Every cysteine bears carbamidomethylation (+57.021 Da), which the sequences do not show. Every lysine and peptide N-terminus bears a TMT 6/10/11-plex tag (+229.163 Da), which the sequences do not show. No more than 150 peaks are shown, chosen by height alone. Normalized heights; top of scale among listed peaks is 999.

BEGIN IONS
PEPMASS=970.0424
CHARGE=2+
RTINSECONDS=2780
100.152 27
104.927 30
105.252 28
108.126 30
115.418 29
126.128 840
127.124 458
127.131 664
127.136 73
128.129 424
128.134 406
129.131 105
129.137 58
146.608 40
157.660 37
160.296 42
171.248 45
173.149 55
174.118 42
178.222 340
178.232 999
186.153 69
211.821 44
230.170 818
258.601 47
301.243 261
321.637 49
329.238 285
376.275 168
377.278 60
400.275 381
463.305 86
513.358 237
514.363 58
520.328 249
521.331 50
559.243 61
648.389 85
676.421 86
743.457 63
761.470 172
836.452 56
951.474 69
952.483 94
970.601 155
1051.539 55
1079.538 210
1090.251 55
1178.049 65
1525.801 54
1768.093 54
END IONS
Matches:
1. VALYCDQVLQGSK: 99%
Formula: C80[13C]8H145N19[15N]2O25S | Calculated monoisotopic mass: 1938.0650 Da | Bonds covered: 12 of 12 | Protein match: Testicular spindle-associated protein SHCBP1L (Shcbp1l, F7EZY4) | Protein positions: 107-119 | Organism: Rattus norvegicus | Neutral mass: 1938.070 Da
Ions assigned: 376.275 is y1 | 463.305 is y2 | 520.328 is y3 | 648.389 is y4 | 761.470 is y5 | 329.238 is b1 | 400.275 is b2 | 513.358 is b3 | 676.421 is b4 | 836.452 is b5 | 951.474 is b6 | 1079.538 is b7 | 743.457 is y5-H2O | 301.243 is a1 | 1051.539 is a7 | 230.170 is whole tag | 126.128 is tag reporter | 127.124 is tag reporter | 127.131 is tag reporter | 127.136 is tag reporter | 128.129 is tag reporter | 128.134 is tag reporter | 129.131 is tag reporter | 129.137 is tag reporter | 377.278 is y1 13C | 514.363 is b3 13C | 521.331 is y3 13C

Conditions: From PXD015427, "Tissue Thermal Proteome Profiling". The sample was obtained from Rattus norvegicus. The protease used was trypsin. The instrument in this experiment was Q Exactive; ions were fragmented by HCD.